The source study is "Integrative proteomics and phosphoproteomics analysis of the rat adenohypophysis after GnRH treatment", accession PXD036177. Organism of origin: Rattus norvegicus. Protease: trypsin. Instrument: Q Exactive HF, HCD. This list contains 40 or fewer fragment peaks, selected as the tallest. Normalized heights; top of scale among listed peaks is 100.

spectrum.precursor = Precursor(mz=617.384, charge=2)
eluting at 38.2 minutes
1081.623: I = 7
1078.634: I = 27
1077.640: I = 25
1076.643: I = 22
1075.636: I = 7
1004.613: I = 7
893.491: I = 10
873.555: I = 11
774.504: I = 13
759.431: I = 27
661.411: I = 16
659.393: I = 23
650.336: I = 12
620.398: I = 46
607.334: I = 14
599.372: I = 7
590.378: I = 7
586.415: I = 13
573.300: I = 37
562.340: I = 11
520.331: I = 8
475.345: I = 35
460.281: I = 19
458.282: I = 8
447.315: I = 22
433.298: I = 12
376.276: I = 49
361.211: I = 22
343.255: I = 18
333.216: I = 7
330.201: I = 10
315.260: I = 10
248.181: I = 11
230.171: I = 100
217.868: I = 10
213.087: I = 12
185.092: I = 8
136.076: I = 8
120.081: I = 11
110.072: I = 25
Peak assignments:
mz,ion
376.276,y_1
475.345,y_2
590.378,y_3
661.411,y_4
774.504,y_5
873.555,y_6
361.211,b_1
460.281,b_2
759.431,b_5
333.216,a_1
230.171,cleaved tag
Possible sequences: {"(+229.16)-MVIADVK(+229.16)": "near certain"}
Mods: a TMT 6/10/11-plex tag on the N-terminus and a TMT 6/10/11-plex tag on K7
Elemental formula: C50[13C]8H102N10[15N]2O14S
Share of listed intensity explained: 41%
Backbone bonds with an ion: 6 of 6
Observed mass: 1232.753 Da
Order not fixed by the main ion series: none